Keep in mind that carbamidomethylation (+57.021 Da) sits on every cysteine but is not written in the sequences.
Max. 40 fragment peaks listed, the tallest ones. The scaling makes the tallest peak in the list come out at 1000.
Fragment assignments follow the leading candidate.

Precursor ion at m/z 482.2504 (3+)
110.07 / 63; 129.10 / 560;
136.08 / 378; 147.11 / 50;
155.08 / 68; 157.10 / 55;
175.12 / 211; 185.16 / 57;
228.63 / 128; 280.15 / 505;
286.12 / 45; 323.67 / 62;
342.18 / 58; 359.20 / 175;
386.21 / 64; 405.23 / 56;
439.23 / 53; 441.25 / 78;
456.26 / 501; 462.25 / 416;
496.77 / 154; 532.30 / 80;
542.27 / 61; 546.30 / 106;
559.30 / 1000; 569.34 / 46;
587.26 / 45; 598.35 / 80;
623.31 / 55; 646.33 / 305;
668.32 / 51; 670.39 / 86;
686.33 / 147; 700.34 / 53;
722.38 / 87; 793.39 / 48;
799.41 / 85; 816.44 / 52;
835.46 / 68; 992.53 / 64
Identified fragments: 175.12 -> y1 | 405.23 -> y3 | 462.25 -> y4 | 559.30 -> y5 | 280.15 -> y5 2+ | 646.33 -> y6 | 323.67 -> y6 2+ | 816.44 -> y8 | 686.33 -> b7 | 799.41 -> b8 | 542.27 -> y5-NH3 | 668.32 -> b7-H2O | 155.08 -> int(GP) | 286.12 -> int(PGM)
Assignment: VKCSGPGLSPGMVR
ID confidence: 98%
Modifications: only the fixed ones
Formula: C60H105N19O18S2
Mass error: -2.3 ppm
Explained intensity: 49%
Bond coverage: 7 of 13
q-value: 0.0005
Protein match: Filamin-A (FLNA, P21333)
Position in protein: 1451-1464
Taxon: Homo sapiens
Observed mass: 1443.729 Da
Residues the ladder does not order: V1-P6, M12-V13
Probable co-eluting peptide: AKGQPREPQVYTLPPSR [z=4] - 359.20 -> y3 | 456.26 -> y4 | 569.34 -> y5 | 670.39 -> y6 | 992.53 -> b9

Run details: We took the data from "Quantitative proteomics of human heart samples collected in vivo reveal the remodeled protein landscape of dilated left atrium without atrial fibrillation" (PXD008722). Source organism: Homo sapiens. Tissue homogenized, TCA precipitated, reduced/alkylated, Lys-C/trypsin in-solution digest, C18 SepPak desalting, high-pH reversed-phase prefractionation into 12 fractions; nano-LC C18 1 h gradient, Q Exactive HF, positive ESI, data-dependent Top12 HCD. Sample details: material: right atrium biopsy; clinical group: mitral valve regurgitation; fraction: 4. Proteolytic enzyme: trypsin. Dissociation method: HCD.